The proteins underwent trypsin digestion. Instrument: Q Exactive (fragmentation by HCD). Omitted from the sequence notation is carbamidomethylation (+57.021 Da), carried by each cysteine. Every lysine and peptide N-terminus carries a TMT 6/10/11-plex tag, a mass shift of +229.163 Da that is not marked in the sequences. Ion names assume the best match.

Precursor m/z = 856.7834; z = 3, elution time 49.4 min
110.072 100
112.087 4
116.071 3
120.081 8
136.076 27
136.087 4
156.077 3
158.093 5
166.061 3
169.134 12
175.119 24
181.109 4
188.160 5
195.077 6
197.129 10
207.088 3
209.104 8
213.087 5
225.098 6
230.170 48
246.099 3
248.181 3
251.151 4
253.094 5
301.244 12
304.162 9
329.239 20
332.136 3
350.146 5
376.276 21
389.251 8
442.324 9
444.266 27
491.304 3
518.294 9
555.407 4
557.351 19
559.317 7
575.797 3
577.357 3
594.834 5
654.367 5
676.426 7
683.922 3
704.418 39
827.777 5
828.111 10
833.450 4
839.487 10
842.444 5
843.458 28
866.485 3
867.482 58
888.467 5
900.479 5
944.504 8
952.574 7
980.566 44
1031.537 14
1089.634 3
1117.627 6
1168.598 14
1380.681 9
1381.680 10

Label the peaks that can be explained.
{"175.119": "y1", "389.251": "y3", "518.294": "y4", "843.458": "y7", "944.504": "y8", "1031.537": "y9", "1168.598": "y10", "1380.681": "y12", "329.239": "b1", "444.266": "b2", "557.351": "b3", "704.418": "b4", "867.482": "b5", "980.566": "b6", "1117.627": "b7", "559.317": "b7++", "594.834": "b8++", "158.093": "y1-NH3", "575.797": "y10-H2O++", "301.244": "a1", "676.426": "a4", "839.487": "a5", "952.574": "a6", "1089.634": "a7", "169.134": "int. PV-CO", "181.109": "int. HA-CO", "197.129": "int. PV", "207.088": "int. HS-H2O", "209.104": "int. HA", "213.087": "int. PD", "225.098": "int. HS", "251.151": "int. LH", "253.094": "int. DH", "350.146": "int. PDH", "110.072": "H immonium", "112.087": "R-NH3 immonium", "120.081": "F immonium", "136.076": "Y immonium", "230.170": "whole tag", "1381.680": "y12 M+1"}

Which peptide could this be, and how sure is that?
VDLFYLHAPDHSTPVEETLR
Est. probability: 0.99

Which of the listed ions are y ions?
y1, y3, y4, y7, y8, y9, y10 and y12.

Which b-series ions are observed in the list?
b1, b2, b3, b4, b5, b6, b7 and b8.

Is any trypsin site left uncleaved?
No site was missed.